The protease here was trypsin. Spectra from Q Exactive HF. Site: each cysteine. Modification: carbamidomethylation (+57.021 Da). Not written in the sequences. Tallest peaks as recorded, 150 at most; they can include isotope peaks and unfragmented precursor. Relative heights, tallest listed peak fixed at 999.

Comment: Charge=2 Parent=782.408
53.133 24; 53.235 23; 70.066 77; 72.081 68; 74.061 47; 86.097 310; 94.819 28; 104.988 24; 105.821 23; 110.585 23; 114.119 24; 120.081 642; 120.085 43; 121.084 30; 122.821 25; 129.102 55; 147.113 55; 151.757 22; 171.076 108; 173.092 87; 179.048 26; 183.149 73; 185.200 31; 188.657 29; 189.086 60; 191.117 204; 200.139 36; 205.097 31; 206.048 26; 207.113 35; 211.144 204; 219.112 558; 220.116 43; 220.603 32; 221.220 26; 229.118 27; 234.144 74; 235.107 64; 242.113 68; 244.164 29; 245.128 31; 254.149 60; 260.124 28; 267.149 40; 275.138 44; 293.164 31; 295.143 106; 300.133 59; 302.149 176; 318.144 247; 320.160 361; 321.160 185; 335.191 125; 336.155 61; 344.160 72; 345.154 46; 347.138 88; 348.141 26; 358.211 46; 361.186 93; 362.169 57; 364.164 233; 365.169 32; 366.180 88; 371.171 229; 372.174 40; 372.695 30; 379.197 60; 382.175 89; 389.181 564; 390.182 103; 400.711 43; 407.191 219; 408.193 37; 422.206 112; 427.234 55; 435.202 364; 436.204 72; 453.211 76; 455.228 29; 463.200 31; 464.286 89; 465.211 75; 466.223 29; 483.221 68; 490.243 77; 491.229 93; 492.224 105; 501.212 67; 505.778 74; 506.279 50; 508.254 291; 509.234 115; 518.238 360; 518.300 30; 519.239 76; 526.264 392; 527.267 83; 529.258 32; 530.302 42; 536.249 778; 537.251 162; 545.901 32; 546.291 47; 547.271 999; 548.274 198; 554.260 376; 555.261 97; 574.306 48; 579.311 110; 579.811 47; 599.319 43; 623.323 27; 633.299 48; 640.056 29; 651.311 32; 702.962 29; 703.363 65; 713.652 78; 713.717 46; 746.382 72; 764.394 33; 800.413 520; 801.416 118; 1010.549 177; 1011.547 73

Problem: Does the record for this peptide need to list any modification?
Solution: No reportable modification.

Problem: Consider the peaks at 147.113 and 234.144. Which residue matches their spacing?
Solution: The match is serine (S): gap 87.031, residue mass 87.032.

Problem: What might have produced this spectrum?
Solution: FATSFPLPGVPDTSK [very strong]

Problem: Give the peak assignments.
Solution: y1 at 147.11 | y2 at 234.14 | y3 at 335.19 | y5 at 547.27 | y7 at 703.36 | y8 at 800.41 | y8²⁺ at 400.71 | y10 at 1010.55 | y10²⁺ at 505.78 | y11²⁺ at 579.31 | b2 at 219.11 | b3 at 320.16 | b4 at 407.19 | b5 at 554.26 | b6 at 651.31 | b7 at 764.39 | y1-H2O at 129.10 | y5-H2O at 529.26 | b3-H2O at 302.15 | b4-H2O at 389.18 | b5-H2O at 536.25 | b6-H2O at 633.30 | b7-H2O at 746.38 | a2 at 191.12 | a4 at 379.20 | a5 at 526.26 | int TS-H2O at 171.08 | int AT at 173.09 | int PL-CO at 183.15 | int TS at 189.09 | int SF-CO at 207.11 | int PL at 211.14 | int SF at 235.11 | int ATS-H2O at 242.11 | int FP at 245.13 | int PGV at 254.15 | int ATS at 260.12 | int TSF-H2O at 318.14 | int TSF at 336.16 | int FPL at 358.21 | int PLPGV at 464.29 | imm(P) at 70.07 | imm(V) at 72.08 | imm(T) at 74.06 | imm(L/I) at 86.10 | imm(F) at 120.08 | imm(F) M+1 at 121.08 | b2 M+1 at 220.12 | b4-H2O M+1 at 390.18 | b4 M+1 at 408.19 | y10²⁺ M+1 at 506.28 | a5 M+1 at 527.27 | b5-H2O M+1 at 537.25 | y5 M+1 at 548.27 | b5 M+1 at 555.26 | y11²⁺ M+1 at 579.81 | y8 M+1 at 801.42 | y10 M+1 at 1011.55

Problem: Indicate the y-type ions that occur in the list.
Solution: y1, y2, y3, y5, y7, y8, y10 and y11.